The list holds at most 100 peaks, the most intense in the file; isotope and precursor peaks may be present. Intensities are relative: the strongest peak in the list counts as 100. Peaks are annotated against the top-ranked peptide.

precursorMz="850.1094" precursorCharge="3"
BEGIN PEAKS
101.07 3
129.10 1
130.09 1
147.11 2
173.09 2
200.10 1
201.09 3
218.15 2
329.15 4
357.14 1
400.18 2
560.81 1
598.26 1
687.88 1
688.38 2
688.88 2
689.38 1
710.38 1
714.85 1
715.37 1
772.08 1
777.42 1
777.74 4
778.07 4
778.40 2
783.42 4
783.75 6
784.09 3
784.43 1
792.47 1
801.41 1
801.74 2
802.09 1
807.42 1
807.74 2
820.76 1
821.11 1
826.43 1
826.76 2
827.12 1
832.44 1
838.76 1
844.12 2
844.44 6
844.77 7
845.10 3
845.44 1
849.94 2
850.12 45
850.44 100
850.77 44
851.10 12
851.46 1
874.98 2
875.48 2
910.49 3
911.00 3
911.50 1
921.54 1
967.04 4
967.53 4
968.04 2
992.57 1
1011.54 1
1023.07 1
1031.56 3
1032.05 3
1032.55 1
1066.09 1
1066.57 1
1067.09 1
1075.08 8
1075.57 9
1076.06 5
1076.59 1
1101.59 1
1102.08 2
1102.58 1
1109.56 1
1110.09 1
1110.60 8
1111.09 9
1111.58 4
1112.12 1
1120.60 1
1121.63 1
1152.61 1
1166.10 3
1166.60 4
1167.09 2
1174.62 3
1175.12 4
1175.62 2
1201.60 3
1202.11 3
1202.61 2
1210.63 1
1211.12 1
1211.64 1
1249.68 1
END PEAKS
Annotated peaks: 147.11 y1 +K, 218.15 y2 +A, 792.47 y7, 992.57 y9 +AE, 1120.60 y10 +Q, 560.81 y10^2+, 874.98 y15^2+, 910.49 y16^2+ +A, 967.04 y17^2+ +L, 1031.56 y18^2+ +E, 1075.08 y19^2+ +S, 1110.60 y20^2+ +A, 1174.62 y21^2+ +Q, 783.42 y21^3+, 826.43 y22^3+ +E, 201.09 b2 +AE, 329.15 b3 +Q, 400.18 b4 +A, 714.85 b13^2+, 1109.56 b20^2+, 1166.10 b21^2+ +L, 1201.60 b22^2+ +A, 129.10 y1-H2O, 130.09 y1-NH3, 1066.09 y19-H2O^2+, 1066.57 y19-NH3^2+, 1101.59 y20-H2O^2+, 598.26 b6-H2O, 173.09 a2, 844.12 prec-H2O^3+, 844.44 prec-NH3^3+, 200.10 QA internal, 101.07 imm(Q), 783.75 y21^3+ isotope, 784.09 y21^3+ 2nd isotope, 784.43 y21^3+ 3rd isotope, 826.76 y22^3+ isotope, 875.48 y15^2+ isotope, 911.00 y16^2+ isotope, 911.50 y16^2+ 2nd isotope, 967.53 y17^2+ isotope, 968.04 y17^2+ 2nd isotope, 1032.05 y18^2+ isotope, 1032.55 y18^2+ 2nd isotope, 1111.09 y20^2+ isotope, 1111.58 y20^2+ 2nd isotope, 1166.60 b21^2+ isotope, 1175.12 y21^2+ isotope, 1175.62 y21^2+ 2nd isotope, 1202.11 b22^2+ isotope, 1202.61 b22^2+ 2nd isotope
Plausible peptides:
- AEQASELASRQKEQAEYRAALAK | 0.99
Molecular formula: C107H178N34O38
Monoisotopic mass: 2547.3041 Da
Error: +0.9 ppm
Explained intensity: 34%
Backbone bonds with an ion: 14 of 22
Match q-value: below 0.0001
Measured neutral mass: 2547.306 Da
Residues whose order the peaks leave open: S9-E13, A15-E16, Y17-A20

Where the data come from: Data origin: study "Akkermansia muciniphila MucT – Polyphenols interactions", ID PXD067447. Derived from Akkermansia muciniphila ATCC BAA-835. Recorded for this sample: strain: MucT (ATCC BAA-835); material: cells; medium: basal medium; treatment: vehicle control; time: 12 h. For digestion, trypsin was used. The instrument was Orbitrap Exploris 480, and the fragmentation method was HCD.